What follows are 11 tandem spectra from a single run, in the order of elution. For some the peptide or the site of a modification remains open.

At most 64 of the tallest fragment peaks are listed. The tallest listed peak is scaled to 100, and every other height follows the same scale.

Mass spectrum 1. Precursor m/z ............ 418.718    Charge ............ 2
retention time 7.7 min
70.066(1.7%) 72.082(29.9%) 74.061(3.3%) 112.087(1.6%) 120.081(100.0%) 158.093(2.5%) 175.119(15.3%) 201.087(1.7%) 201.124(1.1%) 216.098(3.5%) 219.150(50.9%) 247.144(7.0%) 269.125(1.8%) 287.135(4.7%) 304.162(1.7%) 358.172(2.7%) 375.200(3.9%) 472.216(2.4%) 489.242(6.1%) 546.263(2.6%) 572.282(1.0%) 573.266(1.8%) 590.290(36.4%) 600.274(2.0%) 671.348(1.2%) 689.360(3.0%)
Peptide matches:
1. FVTNAER [0.99]
Monoisotopic mass: 835.4188 Da
Share of listed intensity explained: 97%
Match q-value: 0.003
Species: Nitrospira moscoviensis
Termini: one end was not made by the enzyme
Fragment matches:
immonium V: 72.082
immonium T: 74.061
immonium R-NH3: 112.087
immonium F: 120.081
y1-NH3: 158.093
y1: 175.119
AE internal: 201.087
VT internal: 201.124
TN internal: 216.098
a2: 219.150
b2: 247.144
y2-NH3: 287.135
y2: 304.162
y3-NH3: 358.172
y3: 375.200
y4-NH3: 472.216
y4: 489.242
y5-H2O: 572.282
y5-NH3: 573.266
y5: 590.290
y6-H2O: 671.348
y6: 689.360

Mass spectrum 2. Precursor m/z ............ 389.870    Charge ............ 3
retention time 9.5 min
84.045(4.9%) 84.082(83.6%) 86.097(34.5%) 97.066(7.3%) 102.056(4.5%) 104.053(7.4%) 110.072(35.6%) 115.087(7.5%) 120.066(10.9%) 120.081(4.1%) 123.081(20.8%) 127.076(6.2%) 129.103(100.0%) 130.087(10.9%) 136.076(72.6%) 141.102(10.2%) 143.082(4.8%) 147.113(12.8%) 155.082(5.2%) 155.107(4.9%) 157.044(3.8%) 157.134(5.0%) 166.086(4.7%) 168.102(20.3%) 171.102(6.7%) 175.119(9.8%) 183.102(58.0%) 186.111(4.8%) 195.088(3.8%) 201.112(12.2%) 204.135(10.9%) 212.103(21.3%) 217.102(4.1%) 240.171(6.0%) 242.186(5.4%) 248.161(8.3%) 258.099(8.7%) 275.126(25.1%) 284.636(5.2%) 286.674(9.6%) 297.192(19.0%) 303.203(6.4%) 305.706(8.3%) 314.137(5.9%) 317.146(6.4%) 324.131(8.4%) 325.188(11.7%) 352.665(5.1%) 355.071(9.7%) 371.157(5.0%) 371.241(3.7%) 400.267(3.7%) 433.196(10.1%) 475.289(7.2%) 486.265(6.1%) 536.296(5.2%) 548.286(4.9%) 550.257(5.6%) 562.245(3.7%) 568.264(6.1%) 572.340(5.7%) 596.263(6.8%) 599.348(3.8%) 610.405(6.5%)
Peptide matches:
1. HHTGYPGGLKT [0.75]
Fragment matches:
immonium K-NH3: 84.082
immonium L/I: 86.097
y1-H2O: 102.056
immonium H: 110.072
y1: 120.066
immonium Y: 136.076
PGG internal: 212.103
b4(2+): 217.102
y2: 248.161
b2: 275.126
y6(2+): 286.674
PGGL internal: 325.188
b4: 433.196
y5: 475.289
a5: 568.264
y6: 572.340
b5: 596.263

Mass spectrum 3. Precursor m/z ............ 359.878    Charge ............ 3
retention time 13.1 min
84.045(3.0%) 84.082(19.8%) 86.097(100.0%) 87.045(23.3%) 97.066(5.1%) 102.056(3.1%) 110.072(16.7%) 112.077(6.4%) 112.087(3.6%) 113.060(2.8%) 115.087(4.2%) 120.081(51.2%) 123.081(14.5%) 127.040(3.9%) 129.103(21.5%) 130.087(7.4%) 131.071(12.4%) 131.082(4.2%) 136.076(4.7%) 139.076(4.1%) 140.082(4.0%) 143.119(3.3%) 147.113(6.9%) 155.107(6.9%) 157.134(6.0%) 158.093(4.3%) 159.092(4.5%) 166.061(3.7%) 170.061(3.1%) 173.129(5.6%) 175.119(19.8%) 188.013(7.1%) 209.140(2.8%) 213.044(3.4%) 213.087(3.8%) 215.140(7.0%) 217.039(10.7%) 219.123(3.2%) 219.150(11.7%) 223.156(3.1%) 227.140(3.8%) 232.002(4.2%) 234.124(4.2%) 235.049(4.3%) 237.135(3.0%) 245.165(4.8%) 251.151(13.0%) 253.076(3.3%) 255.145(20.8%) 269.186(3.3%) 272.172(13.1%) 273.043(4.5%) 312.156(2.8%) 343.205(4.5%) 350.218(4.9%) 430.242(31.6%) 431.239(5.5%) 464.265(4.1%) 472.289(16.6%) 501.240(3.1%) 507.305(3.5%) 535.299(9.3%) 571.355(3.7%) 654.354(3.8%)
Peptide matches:
1. LHVNALSAPR [0.99]
Monoisotopic mass: 1076.6091 Da
Share of listed intensity explained: 42%
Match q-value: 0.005
Species: Nitrospira moscoviensis
Termini: one end was not made by the enzyme
Fragment matches:
immonium L/I: 86.097
immonium H: 110.072
immonium R-NH3: 112.087
y1-NH3: 158.093
y1: 175.119
HV-CO internal: 209.140
a2: 223.156
HV internal: 237.135
b2: 251.151
y2-NH3: 255.145
y2: 272.172
y3: 343.205
b3: 350.218
y4: 430.242
b4: 464.265
a5: 507.305
b5: 535.299

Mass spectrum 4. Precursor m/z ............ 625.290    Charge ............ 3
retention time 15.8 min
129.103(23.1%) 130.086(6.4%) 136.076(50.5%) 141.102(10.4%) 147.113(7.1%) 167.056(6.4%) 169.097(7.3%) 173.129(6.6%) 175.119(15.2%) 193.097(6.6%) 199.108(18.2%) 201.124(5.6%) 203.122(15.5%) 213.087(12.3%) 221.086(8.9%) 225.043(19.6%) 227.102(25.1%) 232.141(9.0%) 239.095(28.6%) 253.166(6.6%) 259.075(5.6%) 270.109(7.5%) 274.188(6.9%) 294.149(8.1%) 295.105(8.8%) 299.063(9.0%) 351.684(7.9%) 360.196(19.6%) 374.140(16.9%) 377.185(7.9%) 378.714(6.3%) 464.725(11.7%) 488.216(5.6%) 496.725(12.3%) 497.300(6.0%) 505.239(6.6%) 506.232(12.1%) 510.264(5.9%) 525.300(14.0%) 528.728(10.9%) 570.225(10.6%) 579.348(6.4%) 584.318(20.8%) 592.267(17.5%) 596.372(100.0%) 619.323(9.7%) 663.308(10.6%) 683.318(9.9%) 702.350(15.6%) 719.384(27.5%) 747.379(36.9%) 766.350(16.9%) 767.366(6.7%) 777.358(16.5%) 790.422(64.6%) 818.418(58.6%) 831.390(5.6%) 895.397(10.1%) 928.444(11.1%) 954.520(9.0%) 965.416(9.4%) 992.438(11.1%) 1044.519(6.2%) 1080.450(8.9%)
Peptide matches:
1. LREQGYAPEM[+15.9949]IEM[+31.9898]MK [0.50]
2. LREQGYAPEM[+15.9949]IEMM[+31.9898]K [0.40]
Fragment matches (first sequence):
y1-H2O: 129.103
y1-NH3: 130.086
immonium Y: 136.076
y1: 147.113
b2-NH3: 253.166
PEM[+15.9949] internal: 374.140
y8-CH4SO(2+): 496.725
b4-NH3: 510.264
y8(2+): 528.728
y4: 570.225
b5: 584.318
y5: 683.318
a6: 719.384
b6: 747.379
y6-CH4SO: 766.350
a7: 790.422
b7: 818.418
y7-CH4SO: 895.397
b9: 1044.519

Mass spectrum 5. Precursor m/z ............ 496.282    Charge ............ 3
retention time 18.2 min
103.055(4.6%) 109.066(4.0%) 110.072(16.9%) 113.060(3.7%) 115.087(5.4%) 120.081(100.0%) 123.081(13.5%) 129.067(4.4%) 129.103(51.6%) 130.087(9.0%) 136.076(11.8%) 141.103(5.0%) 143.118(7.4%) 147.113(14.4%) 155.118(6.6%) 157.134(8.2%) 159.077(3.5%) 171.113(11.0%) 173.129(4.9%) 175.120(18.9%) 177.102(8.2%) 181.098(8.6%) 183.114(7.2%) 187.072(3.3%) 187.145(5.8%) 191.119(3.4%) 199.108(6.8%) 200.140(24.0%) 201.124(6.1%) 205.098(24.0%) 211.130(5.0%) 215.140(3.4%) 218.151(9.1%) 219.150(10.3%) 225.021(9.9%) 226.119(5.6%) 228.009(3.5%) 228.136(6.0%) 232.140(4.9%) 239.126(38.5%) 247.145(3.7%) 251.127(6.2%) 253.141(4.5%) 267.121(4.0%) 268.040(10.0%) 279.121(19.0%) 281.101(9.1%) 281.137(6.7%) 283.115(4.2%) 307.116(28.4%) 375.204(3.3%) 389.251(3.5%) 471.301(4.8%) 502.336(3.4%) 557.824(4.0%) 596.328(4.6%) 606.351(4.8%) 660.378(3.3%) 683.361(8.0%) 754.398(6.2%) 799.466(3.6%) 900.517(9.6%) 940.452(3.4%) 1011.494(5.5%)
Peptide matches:
1. FGAPTITKD[-18.0106]GVTVAK [0.50]
2. FGAPTITKDGVT[-18.0106]VAK [0.25]
3. FGAPTIT[-18.0106]KDGVTVAK [0.10]
Species: Nitrospira moscoviensis
Fragment matches (first sequence):
immonium F: 120.081
y1-H2O: 129.103
y1-NH3: 130.087
y1: 147.113
a2: 177.102
y2-H2O: 200.140
y2-NH3: 201.124
b2: 205.098
y2: 218.151
GAP internal: 226.119
y11(2+): 557.824
y12(2+): 606.351
y8: 799.466
y9: 900.517

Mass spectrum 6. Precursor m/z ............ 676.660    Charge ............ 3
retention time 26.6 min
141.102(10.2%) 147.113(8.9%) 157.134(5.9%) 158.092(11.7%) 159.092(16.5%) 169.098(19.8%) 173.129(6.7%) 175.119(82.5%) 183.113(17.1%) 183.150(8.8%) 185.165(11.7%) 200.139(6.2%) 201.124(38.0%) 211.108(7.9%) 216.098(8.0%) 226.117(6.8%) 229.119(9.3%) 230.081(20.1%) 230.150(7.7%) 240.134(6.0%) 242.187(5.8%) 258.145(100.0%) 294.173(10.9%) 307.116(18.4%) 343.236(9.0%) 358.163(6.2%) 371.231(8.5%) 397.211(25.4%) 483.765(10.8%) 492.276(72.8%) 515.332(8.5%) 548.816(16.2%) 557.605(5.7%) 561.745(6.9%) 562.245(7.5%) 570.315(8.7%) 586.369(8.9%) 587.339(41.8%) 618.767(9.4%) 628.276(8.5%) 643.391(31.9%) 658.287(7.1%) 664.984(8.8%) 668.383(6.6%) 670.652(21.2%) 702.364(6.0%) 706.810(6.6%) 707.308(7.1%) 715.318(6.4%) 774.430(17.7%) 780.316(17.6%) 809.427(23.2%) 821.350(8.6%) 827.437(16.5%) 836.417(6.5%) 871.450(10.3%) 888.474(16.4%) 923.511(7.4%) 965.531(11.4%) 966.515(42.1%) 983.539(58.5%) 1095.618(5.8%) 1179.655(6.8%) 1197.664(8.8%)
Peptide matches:
1. EVELKNPYENMGAQLVR with a potassium ion in place of a proton (+37.956 Da); the site is not settled [0.90]
Species: Nitrospira moscoviensis
Fragment matches:
y1-NH3: 158.092
y1: 175.119
a2: 201.124
b2-H2O: 211.108
b2: 229.119
b3: 358.163
ELK internal: 371.231
b7-NH3(2+): 397.211
y4: 515.332
b9-H2O(2+): 561.745
b9-NH3(2+): 562.245
y5: 586.369
b10-H2O(2+): 618.767
y6: 643.391
parent-H2O(3+): 670.652
y12-NH3(2+): 706.810
y12-NH3(2+)+i: 707.308
y12(2+): 715.318
y7: 774.430
b14(2+): 821.350
y8-NH3: 871.450
y8: 888.474

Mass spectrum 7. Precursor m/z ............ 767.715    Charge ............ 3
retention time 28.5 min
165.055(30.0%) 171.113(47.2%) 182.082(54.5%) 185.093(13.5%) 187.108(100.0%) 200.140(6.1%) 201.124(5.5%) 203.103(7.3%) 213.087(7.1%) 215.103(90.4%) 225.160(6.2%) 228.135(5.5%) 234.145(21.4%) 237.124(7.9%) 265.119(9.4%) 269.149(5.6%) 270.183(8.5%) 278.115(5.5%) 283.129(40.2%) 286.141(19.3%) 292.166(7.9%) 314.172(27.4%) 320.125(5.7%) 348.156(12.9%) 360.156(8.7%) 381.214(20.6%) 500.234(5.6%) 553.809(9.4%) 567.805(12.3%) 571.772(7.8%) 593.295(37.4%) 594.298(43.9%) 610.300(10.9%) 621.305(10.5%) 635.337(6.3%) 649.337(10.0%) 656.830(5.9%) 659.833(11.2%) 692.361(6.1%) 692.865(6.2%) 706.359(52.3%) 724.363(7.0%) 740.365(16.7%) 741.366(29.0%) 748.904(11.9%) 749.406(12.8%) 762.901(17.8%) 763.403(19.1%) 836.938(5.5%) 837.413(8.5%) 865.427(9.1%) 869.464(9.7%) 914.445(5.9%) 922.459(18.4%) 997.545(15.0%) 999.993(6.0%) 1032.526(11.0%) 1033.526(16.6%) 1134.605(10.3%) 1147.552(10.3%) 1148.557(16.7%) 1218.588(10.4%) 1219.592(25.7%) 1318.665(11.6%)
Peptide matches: not identified

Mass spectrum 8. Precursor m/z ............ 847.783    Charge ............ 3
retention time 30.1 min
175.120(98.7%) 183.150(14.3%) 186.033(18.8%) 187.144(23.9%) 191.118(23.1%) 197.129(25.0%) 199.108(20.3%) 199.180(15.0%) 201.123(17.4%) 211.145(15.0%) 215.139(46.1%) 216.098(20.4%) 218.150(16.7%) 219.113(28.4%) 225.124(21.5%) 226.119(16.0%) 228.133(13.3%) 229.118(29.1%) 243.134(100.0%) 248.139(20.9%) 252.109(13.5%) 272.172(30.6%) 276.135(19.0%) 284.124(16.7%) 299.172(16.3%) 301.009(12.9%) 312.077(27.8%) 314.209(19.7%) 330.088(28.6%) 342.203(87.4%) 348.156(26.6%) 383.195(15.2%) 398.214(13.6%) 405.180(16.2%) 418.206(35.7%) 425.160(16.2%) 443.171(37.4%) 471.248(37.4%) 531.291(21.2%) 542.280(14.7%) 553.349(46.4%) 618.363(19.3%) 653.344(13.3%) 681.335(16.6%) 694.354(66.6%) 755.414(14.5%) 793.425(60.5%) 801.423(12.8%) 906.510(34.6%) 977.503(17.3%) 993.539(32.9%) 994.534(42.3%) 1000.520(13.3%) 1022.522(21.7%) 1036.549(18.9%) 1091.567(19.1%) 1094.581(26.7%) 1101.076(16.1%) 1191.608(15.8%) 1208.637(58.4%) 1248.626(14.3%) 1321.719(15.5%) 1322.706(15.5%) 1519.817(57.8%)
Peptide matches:
1. [+27.9949]-TIVEATKNHPTINTSLVYIGADR [0.90]
Monoisotopic mass: 2540.3235 Da
Share of listed intensity explained: 60%
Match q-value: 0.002
Species: Nitrospira moscoviensis
Fragment matches:
y1: 175.120
PT internal: 199.108
SL internal: 201.123
a2: 215.139
NT internal: 216.098
b2-H2O: 225.124
IN internal: 228.133
VE internal: 229.118
b2: 243.134
NH internal: 252.109
a3: 314.209
b3: 342.203
y4: 418.206
b4: 471.248
y5: 531.291
b5: 542.280
y6: 694.354
y7: 793.425
y8: 906.510
y9: 993.539
a9: 994.534
y18(2+): 1000.520
b9: 1022.522
y20-H2O(2+): 1091.567
y10: 1094.581
y11-NH3: 1191.608
y11: 1208.637
y12: 1321.719
y14: 1519.817

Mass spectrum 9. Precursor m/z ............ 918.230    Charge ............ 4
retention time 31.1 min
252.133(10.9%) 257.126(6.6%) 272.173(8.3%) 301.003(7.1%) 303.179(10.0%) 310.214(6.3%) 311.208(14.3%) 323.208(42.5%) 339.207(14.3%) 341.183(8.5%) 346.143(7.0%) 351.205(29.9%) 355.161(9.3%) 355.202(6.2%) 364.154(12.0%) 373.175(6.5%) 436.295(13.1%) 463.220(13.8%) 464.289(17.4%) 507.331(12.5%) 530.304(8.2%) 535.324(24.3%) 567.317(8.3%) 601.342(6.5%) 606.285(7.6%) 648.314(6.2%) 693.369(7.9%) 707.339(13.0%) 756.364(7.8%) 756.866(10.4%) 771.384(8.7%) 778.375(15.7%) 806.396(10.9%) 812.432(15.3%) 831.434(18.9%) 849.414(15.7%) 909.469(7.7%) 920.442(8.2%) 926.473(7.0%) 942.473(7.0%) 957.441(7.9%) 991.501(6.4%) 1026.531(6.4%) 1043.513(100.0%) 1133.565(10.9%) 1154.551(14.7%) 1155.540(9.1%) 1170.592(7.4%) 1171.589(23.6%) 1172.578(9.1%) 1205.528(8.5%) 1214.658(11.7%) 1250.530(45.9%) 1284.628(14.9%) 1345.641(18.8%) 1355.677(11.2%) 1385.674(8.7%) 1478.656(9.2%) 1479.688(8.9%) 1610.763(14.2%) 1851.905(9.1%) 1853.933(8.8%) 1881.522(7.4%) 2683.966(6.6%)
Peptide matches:
1. GALPAGTN[+0.9840]GSAGSRPLSDAAVPGPVLAIQPDETAVQAGR [0.70]
Fragment matches:
PGP internal: 252.133
QAG internal: 257.126
y3: 303.179
PVL internal: 310.214
a4: 311.208
b4: 339.207
VPGP internal: 351.205
PGPVL internal: 464.289
y5: 530.304
PGPVLA internal: 535.324
y6: 601.342
b15(2+): 648.314
y8: 831.434
b21(2+): 926.473
y10: 1043.513
y11-NH3: 1154.551
y11: 1171.589
y13: 1355.677
b18: 1610.763
b21: 1851.905

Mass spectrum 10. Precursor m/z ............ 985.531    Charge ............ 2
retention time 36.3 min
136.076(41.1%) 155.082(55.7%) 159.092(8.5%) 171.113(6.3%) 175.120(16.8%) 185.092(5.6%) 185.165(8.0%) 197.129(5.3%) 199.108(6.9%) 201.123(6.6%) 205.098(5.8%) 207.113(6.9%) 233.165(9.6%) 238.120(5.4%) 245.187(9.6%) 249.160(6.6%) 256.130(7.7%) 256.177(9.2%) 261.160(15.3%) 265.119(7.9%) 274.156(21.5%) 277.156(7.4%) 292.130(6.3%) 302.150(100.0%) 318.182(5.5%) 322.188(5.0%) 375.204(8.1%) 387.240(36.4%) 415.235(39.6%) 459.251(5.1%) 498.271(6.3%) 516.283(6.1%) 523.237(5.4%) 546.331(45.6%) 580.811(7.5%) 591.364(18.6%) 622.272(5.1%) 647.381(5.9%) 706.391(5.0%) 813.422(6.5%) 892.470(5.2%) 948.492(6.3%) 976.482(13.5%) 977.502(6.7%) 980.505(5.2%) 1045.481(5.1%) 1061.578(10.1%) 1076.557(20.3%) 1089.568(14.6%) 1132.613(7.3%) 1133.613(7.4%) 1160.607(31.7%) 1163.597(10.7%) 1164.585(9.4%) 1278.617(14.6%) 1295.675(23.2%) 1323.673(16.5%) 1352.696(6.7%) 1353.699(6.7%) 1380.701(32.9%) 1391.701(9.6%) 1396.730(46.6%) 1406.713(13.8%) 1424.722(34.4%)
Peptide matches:
1. RVPNTGSTYLAYTPGFLI [0.90]
Monoisotopic mass: 1969.0309 Da
Share of listed intensity explained: 54%
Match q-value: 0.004
Species: Nitrospira moscoviensis
Termini: one end was not made by the enzyme
Fragment matches:
immonium Y: 136.076
TPG-H2O internal: 238.120
y2: 245.187
TPG internal: 256.130
b2: 256.177
PGF internal: 302.150
GFL internal: 318.182
PGFL internal: 415.235
y5: 546.331
b11(2+): 580.811
y6: 647.381
b8: 813.422
a9: 948.492
b9: 976.482
a10: 1061.578
b10: 1089.568
a11: 1132.613
a11+i: 1133.613
b11: 1160.607
a12: 1295.675
b12: 1323.673
a13: 1396.730
b13-H2O: 1406.713
b13: 1424.722

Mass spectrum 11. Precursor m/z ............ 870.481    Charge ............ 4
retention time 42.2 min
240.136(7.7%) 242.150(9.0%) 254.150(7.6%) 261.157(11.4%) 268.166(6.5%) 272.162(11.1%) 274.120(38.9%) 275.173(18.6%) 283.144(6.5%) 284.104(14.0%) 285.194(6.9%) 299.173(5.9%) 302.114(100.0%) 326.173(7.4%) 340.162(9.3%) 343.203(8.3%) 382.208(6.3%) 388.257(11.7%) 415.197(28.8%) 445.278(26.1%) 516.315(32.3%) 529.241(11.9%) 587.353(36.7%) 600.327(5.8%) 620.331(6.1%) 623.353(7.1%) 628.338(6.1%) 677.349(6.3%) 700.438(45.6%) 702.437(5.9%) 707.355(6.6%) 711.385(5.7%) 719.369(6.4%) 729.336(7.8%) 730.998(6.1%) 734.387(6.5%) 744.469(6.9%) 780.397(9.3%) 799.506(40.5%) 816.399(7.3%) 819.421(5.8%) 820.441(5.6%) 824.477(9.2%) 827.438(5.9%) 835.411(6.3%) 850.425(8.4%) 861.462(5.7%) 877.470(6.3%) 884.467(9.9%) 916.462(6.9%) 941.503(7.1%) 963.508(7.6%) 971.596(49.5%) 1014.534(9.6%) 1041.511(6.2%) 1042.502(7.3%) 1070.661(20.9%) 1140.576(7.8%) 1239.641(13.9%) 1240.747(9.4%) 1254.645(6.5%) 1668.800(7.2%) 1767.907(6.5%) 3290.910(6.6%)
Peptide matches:
1. DWINPQPDGRYNIVVIGAGTAGLVTAVIAAGLGAK with an M+1 precursor [0.70]
2. DWINPQPDGRYN[+0.9840]IVVIGAGTAGLVTAVIAAGLGAK [0.15]
Species: Nitrospira moscoviensis
Fragment matches (first sequence):
IGA internal: 242.150
VTA-H2O internal: 254.150
VTA internal: 272.162
a2: 274.120
y3: 275.173
b2-H2O: 284.104
IGAG internal: 299.173
b2: 302.114
NPQ internal: 340.162
y4: 388.257
b3: 415.197
y5: 445.278
y6: 516.315
b4: 529.241
y7: 587.353
y8: 700.438
y9: 799.506
y11: 971.596
y12: 1070.661

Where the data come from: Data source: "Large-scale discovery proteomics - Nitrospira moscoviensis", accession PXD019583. Organism: Nitrospira moscoviensis. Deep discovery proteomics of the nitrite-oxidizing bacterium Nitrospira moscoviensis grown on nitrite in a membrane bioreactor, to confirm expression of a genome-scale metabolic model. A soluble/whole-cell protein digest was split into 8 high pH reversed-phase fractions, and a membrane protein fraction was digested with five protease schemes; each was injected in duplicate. Experimental condition: strain: M-1; genome: NZ_CP011801.1; material: cells; medium: NOB mineral salts medium with nitrite; setting: membrane bioreactor, steady state; extract: membrane protein fraction (DDM solubilised). The enzyme used for digestion was trypsin. Spectrometer: Q Exactive.